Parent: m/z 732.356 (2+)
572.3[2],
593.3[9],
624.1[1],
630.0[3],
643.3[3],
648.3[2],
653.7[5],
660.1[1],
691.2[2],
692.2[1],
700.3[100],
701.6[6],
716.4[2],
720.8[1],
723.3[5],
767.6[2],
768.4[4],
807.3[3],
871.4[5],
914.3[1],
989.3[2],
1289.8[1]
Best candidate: [TMT6plex]-TFDVSYM[Oxidation]AER, probability 90%
PTMs: a TMT 6/10/11-plex tag on the N-terminus and oxidation on M7 | Formula: C61[13C]4H99N14[15N]O21S | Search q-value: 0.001 | Measured neutral mass: 1462.697 Da
Marked peaks:
871.4	y7
593.3	b3
723.3	precursor-H2O²⁺

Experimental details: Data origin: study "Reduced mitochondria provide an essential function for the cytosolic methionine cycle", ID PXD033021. Sample organism: Paratrimastix pyriformis. Recorded for this sample: material: cells; tmt channels: differential centrifugation subcellular fractions (LOPIT). Peptides were generated by digestion with trypsin. Instrument = Orbitrap Fusion; fragmentation = CID. MS2 resolution: low (0.5 m/z tolerance).